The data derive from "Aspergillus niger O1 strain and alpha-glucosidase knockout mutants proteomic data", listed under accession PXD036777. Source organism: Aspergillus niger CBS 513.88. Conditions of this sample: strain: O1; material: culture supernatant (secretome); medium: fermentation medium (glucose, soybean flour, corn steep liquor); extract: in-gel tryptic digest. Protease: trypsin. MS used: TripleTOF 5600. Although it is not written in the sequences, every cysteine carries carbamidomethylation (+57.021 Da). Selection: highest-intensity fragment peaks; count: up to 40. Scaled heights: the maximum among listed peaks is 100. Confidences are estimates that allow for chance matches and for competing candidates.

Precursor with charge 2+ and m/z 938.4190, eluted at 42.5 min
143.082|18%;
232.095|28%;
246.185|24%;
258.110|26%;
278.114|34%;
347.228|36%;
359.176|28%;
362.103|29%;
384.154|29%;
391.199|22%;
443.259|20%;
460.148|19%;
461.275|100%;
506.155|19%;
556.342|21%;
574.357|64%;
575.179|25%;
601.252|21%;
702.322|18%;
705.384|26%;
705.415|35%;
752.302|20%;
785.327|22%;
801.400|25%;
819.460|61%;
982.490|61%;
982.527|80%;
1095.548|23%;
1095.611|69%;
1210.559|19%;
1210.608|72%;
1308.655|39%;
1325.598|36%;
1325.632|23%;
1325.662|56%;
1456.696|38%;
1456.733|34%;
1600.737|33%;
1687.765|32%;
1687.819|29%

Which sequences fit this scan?
STSGSMDDLYNMINTVK
Confidence: firm, 99%

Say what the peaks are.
[(232.095, "internal SGS"), (246.185, "y2"), (258.110, "b3-H2O"), (278.114, "internal YN"), (347.228, "y3"), (359.176, "internal NMI"), (362.103, "internal MDD"), (391.199, "internal LYN"), (443.259, "y4-H2O"), (461.275, "y4"), (556.342, "y5-H2O"), (574.357, "y5"), (705.384, "y6"), (801.400, "y7-H2O"), (819.460, "y7"), (982.490, "y8"), (1095.611, "y9"), (1210.608, "y10"), (1308.655, "y11-NH3"), (1325.632, "y11"), (1456.696, "y12"), (1600.737, "y14"), (1687.765, "y15")]